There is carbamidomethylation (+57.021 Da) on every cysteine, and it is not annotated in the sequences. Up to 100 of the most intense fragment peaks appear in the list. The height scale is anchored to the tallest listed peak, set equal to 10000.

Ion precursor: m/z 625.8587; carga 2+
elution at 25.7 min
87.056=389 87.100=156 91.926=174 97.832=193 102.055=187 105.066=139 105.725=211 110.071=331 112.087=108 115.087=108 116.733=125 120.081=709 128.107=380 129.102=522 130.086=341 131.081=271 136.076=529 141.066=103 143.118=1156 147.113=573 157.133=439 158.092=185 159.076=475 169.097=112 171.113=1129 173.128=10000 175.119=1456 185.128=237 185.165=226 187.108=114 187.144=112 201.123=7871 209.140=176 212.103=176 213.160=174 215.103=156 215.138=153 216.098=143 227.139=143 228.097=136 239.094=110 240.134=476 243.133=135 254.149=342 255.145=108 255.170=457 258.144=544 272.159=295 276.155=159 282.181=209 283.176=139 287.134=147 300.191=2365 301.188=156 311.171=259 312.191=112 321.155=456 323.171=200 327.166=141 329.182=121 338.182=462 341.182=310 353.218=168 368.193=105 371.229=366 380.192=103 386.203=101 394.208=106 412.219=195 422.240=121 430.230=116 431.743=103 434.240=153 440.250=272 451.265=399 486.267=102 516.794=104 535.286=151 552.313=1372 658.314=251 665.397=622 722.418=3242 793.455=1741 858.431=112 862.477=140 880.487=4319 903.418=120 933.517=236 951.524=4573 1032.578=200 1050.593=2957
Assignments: 112.087 is immonium R-NH3 | 131.081 is int AS-CO | 136.076 is immonium Y | 141.066 is int AS-H2O | 143.118 is int VA-CO | 158.092 is y1-NH3 | 159.076 is int AS | 171.113 is int VA | 173.128 is a2 | 175.119 is y1 | 185.165 is int IV-CO | 187.144 is int IT-CO | 201.123 is b2 | 213.160 is int IV | 215.138 is int IT | 216.098 is int SAG | 240.134 is int VAS-H2O | 254.149 is int GIT-H2O | 258.144 is int VAS | 272.159 is int GIT | 282.181 is b3-H2O | 287.134 is int ASAG | 300.191 is b3 | 321.155 is y2-NH3 | 329.182 is int VASA | 338.182 is y2 | 353.218 is b4-H2O | 371.229 is b4 | 431.743 is y8-H2O^2 | 434.240 is y3-NH3 | 440.250 is b5-H2O | 451.265 is y3 | 516.794 is y10-H2O^2 | 535.286 is y4-NH3 | 552.313 is y4 | 665.397 is y5 | 722.418 is y6 | 793.455 is y7 | 862.477 is y8-H2O | 880.487 is y8 | 933.517 is y9-H2O | 951.524 is y9 | 1032.578 is y10-H2O | 1050.593 is y10
ID: SIVASAGITLYR [firm, 99%]
PTMs: none; Precursor mass error: -0.2 ppm; Matched intensity: 84%; Cleavages seen: 10 of 11; Protein match: Diaminopimelate decarboxylase (lysA, A3DD89); Location: 295-306

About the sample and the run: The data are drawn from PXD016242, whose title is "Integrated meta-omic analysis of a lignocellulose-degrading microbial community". Cells separated from substrate by centrifugation, bead-beating lysis, SDS-PAGE with each lane cut into 16 slices, in-gel trypsin digestion, C18 desalting; nanoLC-MS/MS on Q Exactive, 90 min gradient, data-dependent top-10, label-free quantification. Sample details: organism: SEM1b microbial consortium (Ruminiclostridium thermocellum, Coprothermobacter proteolyticus, Methanothermobacter thermautotrophicus and others); material: cells from culture; medium: spruce cellulose medium; time: 13 h. For digestion, trypsin was used. Spectra were acquired by HCD fragmentation; the instrument was Q Exactive.